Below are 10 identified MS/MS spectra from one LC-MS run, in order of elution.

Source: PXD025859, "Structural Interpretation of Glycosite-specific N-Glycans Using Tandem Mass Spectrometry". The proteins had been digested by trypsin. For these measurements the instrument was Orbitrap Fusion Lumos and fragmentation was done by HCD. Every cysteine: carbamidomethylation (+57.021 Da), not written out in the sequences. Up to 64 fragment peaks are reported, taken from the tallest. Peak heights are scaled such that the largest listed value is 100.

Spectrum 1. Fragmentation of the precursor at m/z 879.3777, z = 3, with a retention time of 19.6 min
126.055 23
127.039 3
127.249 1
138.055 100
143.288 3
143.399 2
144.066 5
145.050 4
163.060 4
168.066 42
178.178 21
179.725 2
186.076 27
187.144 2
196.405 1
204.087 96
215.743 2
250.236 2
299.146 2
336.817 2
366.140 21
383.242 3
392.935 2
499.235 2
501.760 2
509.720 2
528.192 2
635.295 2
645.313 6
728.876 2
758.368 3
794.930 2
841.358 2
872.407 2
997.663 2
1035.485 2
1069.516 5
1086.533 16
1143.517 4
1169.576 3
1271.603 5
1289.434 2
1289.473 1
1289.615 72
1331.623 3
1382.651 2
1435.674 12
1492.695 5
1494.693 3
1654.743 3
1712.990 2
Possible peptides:
1) TLNCSGAHVK, glycosylated (about 1550 Da of glycan, composition uncertain), probability 0.90
Peaks accounted for:
383.242: y3
758.368: y7
872.407: y8
841.358: b8
187.144: a2
138.055: HexNAc fragment
144.066: HexNAc fragment
168.066: HexNAc-2H2O
186.076: HexNAc-H2O
204.087: HexNAc
366.140: HexHexNAc
528.192: Hex2HexNAc
645.313: Y1^2+
1086.533: Y0
1289.615: Y1
1435.674: Y1+Fuc
1492.695: Y2
1654.743: Y3

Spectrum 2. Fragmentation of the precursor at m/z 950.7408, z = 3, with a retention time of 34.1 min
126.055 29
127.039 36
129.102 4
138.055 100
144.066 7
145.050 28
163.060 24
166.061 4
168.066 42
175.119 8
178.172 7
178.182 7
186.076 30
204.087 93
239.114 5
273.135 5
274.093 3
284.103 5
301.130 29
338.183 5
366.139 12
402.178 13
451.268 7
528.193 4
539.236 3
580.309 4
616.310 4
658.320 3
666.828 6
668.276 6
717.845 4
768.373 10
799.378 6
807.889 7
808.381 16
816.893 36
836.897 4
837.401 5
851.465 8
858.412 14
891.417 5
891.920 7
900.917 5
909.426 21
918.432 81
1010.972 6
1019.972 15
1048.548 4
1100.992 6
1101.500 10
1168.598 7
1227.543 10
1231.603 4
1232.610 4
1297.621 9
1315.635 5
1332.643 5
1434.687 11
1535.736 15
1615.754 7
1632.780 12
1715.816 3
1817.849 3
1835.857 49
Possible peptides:
1) YHTHENGTLEIYR with an N-glycan of about 1216 Da, composition not settled, taking the precursor as the M+1 isotope peak, probability 0.90
Peaks accounted for:
175.119: y1
338.183: y2
451.268: y3
580.309: y4
851.465: y7
1231.603: y10
616.310: y10^2+
1332.643: y11
666.828: y11^2+
301.130: b2
402.178: b3
539.236: b4
668.276: b5
1315.635: y11-NH3
658.320: y11-NH3^2+
273.135: a2
138.055: HexNAc fragment
144.066: HexNAc fragment
168.066: HexNAc-2H2O
186.076: HexNAc-H2O
204.087: HexNAc
366.139: HexHexNAc
528.193: Hex2HexNAc
816.893: Y0^2+
918.432: Y1^2+
1019.972: Y2^2+
1100.992: Y3^2+
1632.780: Y0
1835.857: Y1
239.114: internal-HT
1101.500: Y3^2+ isotope
1232.610: y10 isotope

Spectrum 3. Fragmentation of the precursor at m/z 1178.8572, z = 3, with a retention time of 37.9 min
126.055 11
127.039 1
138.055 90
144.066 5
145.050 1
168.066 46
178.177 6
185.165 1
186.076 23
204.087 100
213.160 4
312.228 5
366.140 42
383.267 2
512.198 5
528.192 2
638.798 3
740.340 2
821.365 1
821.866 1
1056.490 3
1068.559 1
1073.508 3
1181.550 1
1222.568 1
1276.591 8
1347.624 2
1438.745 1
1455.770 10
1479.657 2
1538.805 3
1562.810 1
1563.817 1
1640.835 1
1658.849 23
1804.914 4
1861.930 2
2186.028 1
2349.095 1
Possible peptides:
1) VLVAPPSEEANTTK plus an N-glycan near 2077 Da; its composition is open, taking the precursor as the M+2 isotope peak, probability 0.90
Peaks accounted for:
1073.508: y10
213.160: b2
312.228: b3
383.267: b4
1056.490: y10-NH3
185.165: a2
138.055: HexNAc fragment
144.066: HexNAc fragment
168.066: HexNAc-2H2O
186.076: HexNAc-H2O
204.087: HexNAc
366.140: HexHexNAc
512.198: HexHexNAcFuc
528.192: Hex2HexNAc
1455.770: Y0
1658.849: Y1
1804.914: Y1+Fuc
1861.930: Y2
2186.028: Y4

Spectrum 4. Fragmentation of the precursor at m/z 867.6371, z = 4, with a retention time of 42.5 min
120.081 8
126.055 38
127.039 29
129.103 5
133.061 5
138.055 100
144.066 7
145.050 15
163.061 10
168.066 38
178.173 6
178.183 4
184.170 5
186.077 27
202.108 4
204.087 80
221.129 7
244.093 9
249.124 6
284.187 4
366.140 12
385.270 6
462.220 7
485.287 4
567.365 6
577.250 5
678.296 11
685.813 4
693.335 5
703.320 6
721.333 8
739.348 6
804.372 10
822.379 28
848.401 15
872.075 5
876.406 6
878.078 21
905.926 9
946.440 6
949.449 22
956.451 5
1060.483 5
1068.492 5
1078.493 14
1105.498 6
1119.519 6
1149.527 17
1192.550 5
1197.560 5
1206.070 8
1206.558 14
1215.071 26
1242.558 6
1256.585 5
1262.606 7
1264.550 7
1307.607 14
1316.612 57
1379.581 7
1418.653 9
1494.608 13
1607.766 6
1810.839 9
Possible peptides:
1) FTFTSHTPGEHQICLHSNSTK, glycosylated (about 1038 Da of glycan, composition uncertain), probability 0.90
Peaks accounted for:
946.440: y8
1607.766: y14
249.124: b2
721.333: b6
822.379: b7
1105.498: b10
1242.558: b11
685.813: b12^2+
129.103: y1-H2O
1307.607: y11-NH3
703.320: b6-H2O
221.129: a2
693.335: a6
138.055: HexNAc fragment
144.066: HexNAc fragment
168.066: HexNAc-2H2O
186.077: HexNAc-H2O
204.087: HexNAc
366.140: HexHexNAc
878.078: Y1^3+
1215.071: Y0^2+
1316.612: Y1^2+
120.081: imm. F

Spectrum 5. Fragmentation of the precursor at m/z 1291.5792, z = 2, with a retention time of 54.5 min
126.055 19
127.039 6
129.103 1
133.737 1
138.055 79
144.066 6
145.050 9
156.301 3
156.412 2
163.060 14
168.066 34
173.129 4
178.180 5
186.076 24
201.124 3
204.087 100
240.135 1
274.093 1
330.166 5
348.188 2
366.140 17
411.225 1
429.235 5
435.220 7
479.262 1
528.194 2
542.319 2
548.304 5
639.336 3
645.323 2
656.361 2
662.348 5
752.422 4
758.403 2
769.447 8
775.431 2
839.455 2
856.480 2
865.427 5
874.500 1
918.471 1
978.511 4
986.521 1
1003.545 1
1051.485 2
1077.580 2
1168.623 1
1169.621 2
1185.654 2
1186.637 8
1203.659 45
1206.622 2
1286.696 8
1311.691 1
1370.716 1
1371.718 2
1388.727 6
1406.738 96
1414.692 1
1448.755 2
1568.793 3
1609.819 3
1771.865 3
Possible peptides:
1) SLEVLN[+1378.4757]LSSNK, probability 0.90
PTMs: an N-glycan of composition HexNAc2Hex6 on N6
Chemical formula: C103H176N16O59
Theoretical neutral mass: 2581.1264 Da
Precursor mass error: +6.8 ppm
Share of listed intensity explained: 81%
Backbone bonds with an ion: 7 of 10
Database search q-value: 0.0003
Peaks accounted for:
348.188: y3
435.220: y4
548.304: y5
662.348: y6
775.431: y7
874.500: y8
1003.545: y9
201.124: b2
330.166: b3
429.235: b4
542.319: b5
656.361: b6
769.447: b7
856.480: b8
129.103: y1-H2O
645.323: y6-NH3
758.403: y7-NH3
986.521: y9-NH3
411.225: b4-H2O
639.336: b6-NH3
752.422: b7-NH3
839.455: b8-NH3
173.129: a2
138.055: HexNAc fragment
144.066: HexNAc fragment
168.066: HexNAc-2H2O
186.076: HexNAc-H2O
204.087: HexNAc
366.140: HexHexNAc
528.194: Hex2HexNAc
1203.659: Y0
1406.738: Y1
1609.819: Y2
1771.865: Y3

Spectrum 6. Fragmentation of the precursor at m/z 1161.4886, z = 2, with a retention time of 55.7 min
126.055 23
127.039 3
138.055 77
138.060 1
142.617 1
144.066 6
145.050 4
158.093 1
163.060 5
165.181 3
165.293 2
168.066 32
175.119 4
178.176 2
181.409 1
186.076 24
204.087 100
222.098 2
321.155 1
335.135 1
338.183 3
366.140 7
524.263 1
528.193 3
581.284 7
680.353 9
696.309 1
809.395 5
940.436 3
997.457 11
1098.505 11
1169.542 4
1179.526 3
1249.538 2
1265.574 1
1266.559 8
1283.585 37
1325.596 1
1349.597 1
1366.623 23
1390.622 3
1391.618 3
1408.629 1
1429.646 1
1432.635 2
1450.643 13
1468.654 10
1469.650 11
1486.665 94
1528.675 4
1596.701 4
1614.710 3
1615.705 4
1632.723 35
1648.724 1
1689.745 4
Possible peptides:
1) N[+1038.3751]ATGMEVGWYR, probability 0.90
PTMs: an N-glycan of composition HexNAc2Hex3Fuc1 on N1
Chemical formula: C96H148N18O46S
Theoretical neutral mass: 2320.9516 Da
Precursor mass error: +4.8 ppm
Share of listed intensity explained: 76%
Backbone bonds with an ion: 10 of 10
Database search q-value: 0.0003
Peaks accounted for:
175.119: y1
338.183: y2
524.263: y3
581.284: y4
680.353: y5
809.395: y6
940.436: y7
997.457: y8
1098.505: y9
1169.542: y10
321.155: y2-NH3
158.093: a2
138.055: HexNAc fragment
144.066: HexNAc fragment
168.066: HexNAc-2H2O
186.076: HexNAc-H2O
204.087: HexNAc
366.140: HexHexNAc
528.193: Hex2HexNAc
1283.585: Y0
1486.665: Y1
1632.723: Y1+Fuc
1689.745: Y2

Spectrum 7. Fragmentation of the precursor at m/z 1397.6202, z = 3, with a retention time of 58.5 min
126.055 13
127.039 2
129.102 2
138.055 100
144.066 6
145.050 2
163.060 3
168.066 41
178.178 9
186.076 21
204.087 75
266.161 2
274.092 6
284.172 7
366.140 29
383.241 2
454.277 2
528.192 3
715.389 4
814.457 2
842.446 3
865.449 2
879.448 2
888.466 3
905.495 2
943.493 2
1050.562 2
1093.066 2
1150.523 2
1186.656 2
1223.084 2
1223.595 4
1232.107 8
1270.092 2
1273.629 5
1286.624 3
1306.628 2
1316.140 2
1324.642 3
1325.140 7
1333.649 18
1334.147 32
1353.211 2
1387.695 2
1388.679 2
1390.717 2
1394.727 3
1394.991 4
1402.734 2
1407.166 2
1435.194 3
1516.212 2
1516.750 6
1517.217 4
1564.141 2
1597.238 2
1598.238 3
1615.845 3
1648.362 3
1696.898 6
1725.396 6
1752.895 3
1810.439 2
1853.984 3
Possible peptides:
1) FQNSSFHVNSETGTLVFNAVHK with an N-glycan of about 1728 Da, composition not settled, probability 0.90
Peaks accounted for:
284.172: y2
383.241: y3
454.277: y4
715.389: y6
814.457: y7
1186.656: y11
1402.734: y13
1615.845: y15
1752.895: y16
129.102: y1-H2O
266.161: y2-H2O
138.055: HexNAc fragment
144.066: HexNAc fragment
168.066: HexNAc-2H2O
186.076: HexNAc-H2O
204.087: HexNAc
366.140: HexHexNAc
528.192: Hex2HexNAc
1232.107: Y0^2+
1333.649: Y1^2+
1435.194: Y2^2+
1516.212: Y3^2+
1597.238: Y4^2+
1334.147: Y1^2+ isotope

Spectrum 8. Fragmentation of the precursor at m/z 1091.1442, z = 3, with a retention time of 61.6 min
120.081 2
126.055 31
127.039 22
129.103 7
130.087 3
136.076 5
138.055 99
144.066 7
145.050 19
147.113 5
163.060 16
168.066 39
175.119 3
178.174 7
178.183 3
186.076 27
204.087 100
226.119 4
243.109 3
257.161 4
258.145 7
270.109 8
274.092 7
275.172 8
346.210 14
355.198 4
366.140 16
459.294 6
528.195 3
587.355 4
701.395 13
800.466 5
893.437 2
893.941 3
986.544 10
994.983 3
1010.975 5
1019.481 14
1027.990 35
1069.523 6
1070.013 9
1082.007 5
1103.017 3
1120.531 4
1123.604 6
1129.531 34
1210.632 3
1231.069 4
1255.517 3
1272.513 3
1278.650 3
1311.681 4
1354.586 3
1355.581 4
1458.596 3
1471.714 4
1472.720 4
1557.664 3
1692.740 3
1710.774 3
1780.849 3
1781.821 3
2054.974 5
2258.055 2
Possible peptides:
1) GPDLSNCTSHWVNQLAQK plus an N-glycan near 1216 Da; its composition is open, probability 0.90
Peaks accounted for:
147.113: y1
275.172: y2
346.210: y3
459.294: y4
587.355: y5
701.395: y6
800.466: y7
986.544: y8
1123.604: y9
1210.632: y10
1311.681: y11
1471.714: y12
893.437: y15^2+
270.109: b3
1255.517: b11
1354.586: b12
129.103: y1-H2O
130.087: y1-NH3
257.161: y2-H2O
258.145: y2-NH3
1692.740: b15-NH3
138.055: HexNAc fragment
144.066: HexNAc fragment
168.066: HexNAc-2H2O
186.076: HexNAc-H2O
204.087: HexNAc
366.140: HexHexNAc
528.195: Hex2HexNAc
1027.990: Y0^2+
1129.531: Y1^2+
1231.069: Y2^2+
2054.974: Y0
2258.055: Y1
243.109: internal-NQ
893.941: y15^2+ isotope
1355.581: b12 isotope
1472.720: y12 isotope

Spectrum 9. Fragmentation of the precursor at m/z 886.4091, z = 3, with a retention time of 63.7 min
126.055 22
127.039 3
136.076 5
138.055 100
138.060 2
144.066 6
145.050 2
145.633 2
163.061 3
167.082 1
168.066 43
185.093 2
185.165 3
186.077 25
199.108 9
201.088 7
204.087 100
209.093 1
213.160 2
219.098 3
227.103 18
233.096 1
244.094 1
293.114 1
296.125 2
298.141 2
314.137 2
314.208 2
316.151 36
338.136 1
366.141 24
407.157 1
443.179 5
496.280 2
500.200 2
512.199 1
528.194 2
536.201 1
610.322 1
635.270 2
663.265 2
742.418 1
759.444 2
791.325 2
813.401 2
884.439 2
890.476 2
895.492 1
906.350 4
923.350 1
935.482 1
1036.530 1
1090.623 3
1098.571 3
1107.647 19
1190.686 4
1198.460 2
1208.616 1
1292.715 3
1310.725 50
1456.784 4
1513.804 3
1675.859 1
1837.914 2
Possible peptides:
1) VLTLANFTTK, glycosylated (about 1550 Da of glycan, composition uncertain), probability 0.90
Peaks accounted for:
496.280: y4
610.322: y5
895.492: y8
213.160: b2
314.208: b3
759.444: b7
742.418: b7-NH3
185.165: a2
138.055: HexNAc fragment
144.066: HexNAc fragment
168.066: HexNAc-2H2O
186.077: HexNAc-H2O
204.087: HexNAc
366.141: HexHexNAc
512.199: HexHexNAcFuc
528.194: Hex2HexNAc
1107.647: Y0
1310.725: Y1
1456.784: Y1+Fuc
1513.804: Y2
1675.859: Y3
1837.914: Y4

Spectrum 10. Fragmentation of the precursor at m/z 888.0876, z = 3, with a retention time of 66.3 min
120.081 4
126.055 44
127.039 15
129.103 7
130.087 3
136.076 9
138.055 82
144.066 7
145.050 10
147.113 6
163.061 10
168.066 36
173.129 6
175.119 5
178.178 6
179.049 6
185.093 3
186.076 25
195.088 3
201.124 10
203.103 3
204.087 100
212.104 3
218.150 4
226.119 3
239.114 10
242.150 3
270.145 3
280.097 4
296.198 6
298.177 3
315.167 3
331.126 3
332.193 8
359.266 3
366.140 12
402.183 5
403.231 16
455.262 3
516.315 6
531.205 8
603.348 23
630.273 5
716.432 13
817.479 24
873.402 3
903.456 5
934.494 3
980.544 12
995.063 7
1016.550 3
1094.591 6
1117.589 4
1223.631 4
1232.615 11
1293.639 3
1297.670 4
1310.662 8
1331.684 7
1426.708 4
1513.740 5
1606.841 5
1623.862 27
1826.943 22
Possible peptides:
1) LSLSENYTLSIANAK with an N-glycan of about 1038 Da, composition not settled, probability 0.90
Peaks accounted for:
147.113: y1
218.150: y2
332.193: y3
403.231: y4
516.315: y5
603.348: y6
716.432: y7
817.479: y8
980.544: y9
1094.591: y10
1223.631: y11
1310.662: y12
201.124: b2
129.103: y1-H2O
130.087: y1-NH3
315.167: y3-NH3
1293.639: y12-NH3
296.198: b3-H2O
173.129: a2
138.055: HexNAc fragment
144.066: HexNAc fragment
168.066: HexNAc-2H2O
186.076: HexNAc-H2O
204.087: HexNAc
366.140: HexHexNAc
1623.862: Y0
1826.943: Y1
331.126: internal-SEN
136.076: imm. Y